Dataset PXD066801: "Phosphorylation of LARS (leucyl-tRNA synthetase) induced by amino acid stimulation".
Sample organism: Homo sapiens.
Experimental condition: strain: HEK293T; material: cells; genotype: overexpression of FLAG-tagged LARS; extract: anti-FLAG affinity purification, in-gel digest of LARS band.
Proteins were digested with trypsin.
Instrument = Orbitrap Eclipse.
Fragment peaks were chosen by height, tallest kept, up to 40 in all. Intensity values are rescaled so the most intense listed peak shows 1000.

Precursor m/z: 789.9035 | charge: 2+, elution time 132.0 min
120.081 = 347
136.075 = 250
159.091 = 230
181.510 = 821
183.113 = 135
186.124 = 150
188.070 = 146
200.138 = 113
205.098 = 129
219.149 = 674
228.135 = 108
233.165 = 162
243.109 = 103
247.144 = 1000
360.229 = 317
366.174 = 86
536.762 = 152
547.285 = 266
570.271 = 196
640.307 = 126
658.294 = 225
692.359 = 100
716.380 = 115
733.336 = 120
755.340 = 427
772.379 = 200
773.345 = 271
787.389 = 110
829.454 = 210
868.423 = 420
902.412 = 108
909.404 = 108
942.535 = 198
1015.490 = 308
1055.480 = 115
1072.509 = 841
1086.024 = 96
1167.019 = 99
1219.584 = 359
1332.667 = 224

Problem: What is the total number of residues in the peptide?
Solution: It has 12 residues.

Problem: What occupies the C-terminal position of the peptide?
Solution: Tryptophan (W).

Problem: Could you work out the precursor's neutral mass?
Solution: Applying (m/z − 1.00728) × 2 yields 1577.792 Da.

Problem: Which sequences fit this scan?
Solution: FVIFPIEYHDIW
Match probability: 99%
Other candidates: n/a

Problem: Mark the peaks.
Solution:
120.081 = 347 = Imm-F
136.075 = 250 = Imm-Y
159.091 = 230 = Imm-W
181.510 = 821 = none
183.113 = 135 = none
186.124 = 150 = none
188.070 = 146 = none
200.138 = 113 = none
205.098 = 129 = y1
219.149 = 674 = a2
228.135 = 108 = none
233.165 = 162 = none
243.109 = 103 = none
247.144 = 1000 = b2
360.229 = 317 = b3
366.174 = 86 = none
536.762 = 152 = y8^2
547.285 = 266 = none
570.271 = 196 = y4
640.307 = 126 = internal-PIEYH
658.294 = 225 = none
692.359 = 100 = none
716.380 = 115 = y11^2
733.336 = 120 = y5
755.340 = 427 = internal-PIEYHD
772.379 = 200 = none
773.345 = 271 = none
787.389 = 110 = none
829.454 = 210 = none
868.423 = 420 = none
902.412 = 108 = none
909.404 = 108 = none
942.535 = 198 = none
1015.490 = 308 = none
1055.480 = 115 = none
1072.509 = 841 = y8
1086.024 = 96 = none
1167.019 = 99 = none
1219.584 = 359 = y9
1332.667 = 224 = y10

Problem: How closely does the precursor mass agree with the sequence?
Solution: The theoretical m/z is 789.9032, which gives an error of +0.4 ppm.

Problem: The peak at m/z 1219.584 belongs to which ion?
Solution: The annotation at m/z 1219.584 is y9, which stands for the last 9 residues (FPIEYHDIW), charge 1+.

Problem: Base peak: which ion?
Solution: The ion b2 accounts for m/z 247.144: the first 2 residues (FV), charge 1+.

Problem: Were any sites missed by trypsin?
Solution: No, none.